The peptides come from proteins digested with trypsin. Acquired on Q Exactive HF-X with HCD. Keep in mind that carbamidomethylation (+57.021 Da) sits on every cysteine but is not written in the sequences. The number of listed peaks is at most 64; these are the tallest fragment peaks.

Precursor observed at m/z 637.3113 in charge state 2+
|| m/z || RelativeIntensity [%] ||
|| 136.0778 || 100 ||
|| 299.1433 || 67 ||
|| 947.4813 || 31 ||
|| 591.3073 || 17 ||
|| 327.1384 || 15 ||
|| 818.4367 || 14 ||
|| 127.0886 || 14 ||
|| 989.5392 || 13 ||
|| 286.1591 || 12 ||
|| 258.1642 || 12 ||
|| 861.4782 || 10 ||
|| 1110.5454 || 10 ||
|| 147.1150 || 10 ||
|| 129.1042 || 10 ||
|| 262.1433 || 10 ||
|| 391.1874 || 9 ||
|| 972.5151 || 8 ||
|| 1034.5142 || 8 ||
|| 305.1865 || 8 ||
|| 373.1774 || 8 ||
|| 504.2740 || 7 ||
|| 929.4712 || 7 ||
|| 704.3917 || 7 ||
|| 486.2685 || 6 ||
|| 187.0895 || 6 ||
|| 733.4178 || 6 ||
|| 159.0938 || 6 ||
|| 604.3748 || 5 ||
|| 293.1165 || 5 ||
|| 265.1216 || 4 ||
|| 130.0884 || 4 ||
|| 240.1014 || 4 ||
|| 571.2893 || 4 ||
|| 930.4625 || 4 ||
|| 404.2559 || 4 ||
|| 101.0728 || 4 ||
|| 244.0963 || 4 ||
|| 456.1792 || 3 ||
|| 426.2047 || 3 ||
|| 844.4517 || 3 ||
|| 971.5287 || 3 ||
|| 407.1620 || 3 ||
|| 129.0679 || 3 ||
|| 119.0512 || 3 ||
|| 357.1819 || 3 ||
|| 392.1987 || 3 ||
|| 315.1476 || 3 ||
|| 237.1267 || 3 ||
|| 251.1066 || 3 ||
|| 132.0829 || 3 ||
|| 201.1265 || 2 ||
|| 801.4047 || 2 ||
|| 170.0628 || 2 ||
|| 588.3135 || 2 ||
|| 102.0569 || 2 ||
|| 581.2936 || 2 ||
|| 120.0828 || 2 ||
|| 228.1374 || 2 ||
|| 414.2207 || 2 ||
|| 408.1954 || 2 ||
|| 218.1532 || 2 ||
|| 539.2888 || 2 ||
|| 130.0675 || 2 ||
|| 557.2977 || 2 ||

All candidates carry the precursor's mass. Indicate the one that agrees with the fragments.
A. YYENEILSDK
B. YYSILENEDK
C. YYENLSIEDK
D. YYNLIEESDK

Candidate C. Matched b and y ions: 8 for A, 6 for B, 11 for C and 5 for D.

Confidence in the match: secure
Labelled peaks: immonium E = 102.0569, y1-H2O = 129.1042, y1-NH3 = 130.0884, immonium Y = 136.0778, y1 = 147.1150, int LS = 201.1265, int NL = 228.1374, int EN = 244.0963, y2 = 262.1433, int YE-CO = 265.1216, int YE = 293.1165, a2 = 299.1433, b2 = 327.1384, int ENL = 357.1819, y3-H2O = 373.1774, y3 = 391.1874, int YEN = 407.1620, b3 = 456.1792, y4 = 504.2740, y5 = 591.3073, y6 = 704.3917, y7-NH3 = 801.4047, y7 = 818.4367, y8-H2O = 929.4712, y8-NH3 = 930.4625, y8 = 947.4813, y9 = 1110.5454
Likely co-fragmented peptide: VWQQESLVSAK/2 at m/z 637.85, with y2 = 218.1532, b2 = 286.1591, y3 = 305.1865, y4 = 404.2559, b3 = 414.2207, y6 = 604.3748, y7 = 733.4178, y8 = 861.4782, y9 = 989.5392